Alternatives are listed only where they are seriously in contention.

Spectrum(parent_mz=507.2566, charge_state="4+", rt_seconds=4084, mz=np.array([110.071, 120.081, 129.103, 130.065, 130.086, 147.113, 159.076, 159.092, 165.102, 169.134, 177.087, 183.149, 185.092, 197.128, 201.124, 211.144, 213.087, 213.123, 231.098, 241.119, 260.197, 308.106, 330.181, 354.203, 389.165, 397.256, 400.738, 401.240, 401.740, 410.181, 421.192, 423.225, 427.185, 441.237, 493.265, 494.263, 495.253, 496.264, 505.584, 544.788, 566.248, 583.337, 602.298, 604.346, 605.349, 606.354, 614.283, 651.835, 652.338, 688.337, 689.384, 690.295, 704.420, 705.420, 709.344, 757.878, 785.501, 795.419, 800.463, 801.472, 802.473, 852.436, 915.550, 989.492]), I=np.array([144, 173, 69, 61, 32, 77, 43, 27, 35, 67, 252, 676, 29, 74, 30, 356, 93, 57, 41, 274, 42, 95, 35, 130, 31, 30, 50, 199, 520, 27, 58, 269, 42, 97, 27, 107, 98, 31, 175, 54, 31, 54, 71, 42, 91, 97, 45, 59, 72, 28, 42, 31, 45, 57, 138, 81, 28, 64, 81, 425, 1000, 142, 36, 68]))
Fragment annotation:
* 147.113 = y1+
* 260.197 = y2+
* 397.256 = y3+
* 583.337 = y4+
* 795.419 = y6+
* 852.436 = y7+
* 989.492 = y8+
* 495.253 = y8++
* 544.788 = y9++
* 602.298 = y10++
* 651.835 = y11++
* 709.344 = y12++
* 757.878 = y13++
* 505.584 = y13+++
* 241.119 = b2+
* 354.203 = b3+
* 441.237 = b4+
* 129.103 = y1-H2O+
* 130.086 = y1-NH3+
* 423.225 = b4-H2O+
* 494.263 = b5-H2O+
* 213.123 = a2+
* 427.185 = PDVD internal
* 110.071 = imm(H)
* 159.092 = imm(W)
* 652.338 = y11++ M+1
Match: [Delta:H(2)C(2)]-VDISAPDVDVHGPDWHLK (probable)
Modified residues: an acetaldehyde adduct on the N-terminus
Calculated monoisotopic mass: 2024.9956 Da
Intensity explained: 33%
Bond coverage: 15 of 17
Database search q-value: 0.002
Protein: AHNAK nucleoprotein (Ahnak, E9Q616)
Position in protein: 4412-4429
Species: Mus musculus
Residues the ladder does not order: V1-D2, P13-D14

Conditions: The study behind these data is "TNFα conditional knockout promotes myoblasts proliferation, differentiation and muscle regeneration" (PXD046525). Derived from Mus musculus. Sample details: material: primary myoblasts; genotype: floxed control (Tnf flox); time: 2 days differentiation; extract: nuclear protein fraction. The protease here was trypsin. Fragmentation was carried out by HCD, with Orbitrap Exploris 480 as the instrument.